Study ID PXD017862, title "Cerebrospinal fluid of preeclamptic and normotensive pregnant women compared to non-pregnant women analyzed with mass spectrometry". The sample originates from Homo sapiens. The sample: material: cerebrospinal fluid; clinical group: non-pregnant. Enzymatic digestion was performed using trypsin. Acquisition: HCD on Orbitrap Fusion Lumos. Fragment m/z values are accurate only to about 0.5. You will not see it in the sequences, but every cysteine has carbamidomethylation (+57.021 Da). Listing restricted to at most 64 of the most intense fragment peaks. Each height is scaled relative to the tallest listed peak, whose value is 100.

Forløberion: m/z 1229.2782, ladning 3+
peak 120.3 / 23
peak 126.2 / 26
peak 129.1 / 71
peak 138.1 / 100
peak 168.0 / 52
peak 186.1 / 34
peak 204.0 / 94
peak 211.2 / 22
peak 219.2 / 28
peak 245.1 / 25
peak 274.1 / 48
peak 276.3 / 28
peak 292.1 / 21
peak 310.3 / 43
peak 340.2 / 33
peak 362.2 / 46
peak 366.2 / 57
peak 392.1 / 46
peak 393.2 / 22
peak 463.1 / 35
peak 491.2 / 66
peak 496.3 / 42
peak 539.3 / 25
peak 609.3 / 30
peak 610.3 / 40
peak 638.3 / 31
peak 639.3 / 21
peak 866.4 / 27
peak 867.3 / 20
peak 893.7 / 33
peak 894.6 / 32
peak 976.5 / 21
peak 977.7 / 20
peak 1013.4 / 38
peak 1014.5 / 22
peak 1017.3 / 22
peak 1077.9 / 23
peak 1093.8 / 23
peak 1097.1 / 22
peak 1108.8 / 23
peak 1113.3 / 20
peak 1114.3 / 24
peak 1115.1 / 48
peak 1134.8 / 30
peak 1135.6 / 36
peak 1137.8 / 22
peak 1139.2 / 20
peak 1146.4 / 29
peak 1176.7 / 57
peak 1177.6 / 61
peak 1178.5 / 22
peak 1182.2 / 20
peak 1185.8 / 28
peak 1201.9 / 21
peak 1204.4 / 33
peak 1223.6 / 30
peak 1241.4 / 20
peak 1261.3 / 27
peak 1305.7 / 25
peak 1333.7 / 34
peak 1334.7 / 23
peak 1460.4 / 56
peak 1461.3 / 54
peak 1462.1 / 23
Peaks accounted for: 310.3 -> y2 +YK, 496.3 -> y4 +GE, 609.3 -> y5 +L, 866.4 -> y7 +EQ, 1013.4 -> y8 +F, 1176.7 -> y19^2, 1241.4 -> y20^2 +E, 1460.4 -> y24^2, 362.2 -> b3 +VFD, 491.2 -> b4 +E, 638.3 -> b5 +F, 976.5 -> b8 +KPL, 1333.7 -> b11 +VEE, 1135.6 -> b19^2, 129.1 -> y1-18, 292.1 -> y2-18, 219.2 -> a2, 893.7 -> y14^2 or b15^2, 1108.8 -> y27^3 or y9-18, 1305.7 -> y21^2 or a11, 120.3 -> imm. F, 1334.7 -> b11+i
Best candidate: VFDEFKPLVEEPQN(+0.98)LIKQNCELFEQLGEYK selected as M+1 - fairly high; else VFDEFKPLVEEPQNLIKQNCELFEQ(+0.98)LGEYK selected as M+1 - very low
Mods: deamidation on N14 | Formula: C168H254N38O53S | Calculated mass: 3683.8069 Da | Backbone bonds with an ion: 13 of 29 | Protein match: Albumin (ALB, P02768) | Location: 397-426 | Organism: Homo sapiens